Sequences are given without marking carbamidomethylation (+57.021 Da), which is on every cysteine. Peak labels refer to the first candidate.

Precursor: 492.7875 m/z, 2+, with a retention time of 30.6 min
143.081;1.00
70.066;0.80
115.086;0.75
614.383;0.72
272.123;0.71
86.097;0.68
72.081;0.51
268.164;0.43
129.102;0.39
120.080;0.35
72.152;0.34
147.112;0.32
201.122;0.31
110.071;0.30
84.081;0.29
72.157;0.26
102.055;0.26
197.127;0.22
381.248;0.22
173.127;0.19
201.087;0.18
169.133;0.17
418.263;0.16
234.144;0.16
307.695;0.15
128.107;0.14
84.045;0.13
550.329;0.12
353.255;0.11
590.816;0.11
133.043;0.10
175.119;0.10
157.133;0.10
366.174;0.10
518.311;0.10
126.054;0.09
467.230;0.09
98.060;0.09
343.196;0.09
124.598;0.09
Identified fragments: 147.112 y1; 234.144 y2; 418.263 y4; 614.383 y6; 307.695 y6++; 143.081 b2; 272.123 b3; 129.102 y1-H2O; 115.086 a2; 169.133 int. VP-CO; 173.127 int. IS-CO; 197.127 int. VP; 201.087 int. AE; 201.122 int. IS; 268.164 int. PVA; 381.248 int. PVAI; 70.066 immonium P; 72.081 immonium V; 84.045 immonium E-H2O; 84.081 immonium K-NH3; 86.097 immonium L/I; 102.055 immonium E
Interpretation: AAEVPVAISK
Confidence in the match: secure
Lower-ranked matches: nothing close
Modifications: none
Precursor error: -4.8 ppm
Bonds covered: 6 of 9
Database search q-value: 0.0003
Source protein: Small ribosomal subunit protein uS5 (rpsE, A0A0K2G9K2)
Taxon: Nitrospira moscoviensis
Observed mass: 983.560 Da
Residues the ladder does not order: P5-V6, A7-I8

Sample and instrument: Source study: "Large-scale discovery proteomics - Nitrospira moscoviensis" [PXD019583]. Taxonomy: Nitrospira moscoviensis. Sample details: run type: fraction series; strain: M-1; genome: NZ_CP011801.1; material: cells; medium: NOB mineral salts medium with nitrite; setting: membrane bioreactor, steady state; extract: soluble protein fraction, high pH reversed-phase fractionated; fraction: high pH fraction 5. Digestion enzyme: trypsin. Instrument | Q Exactive.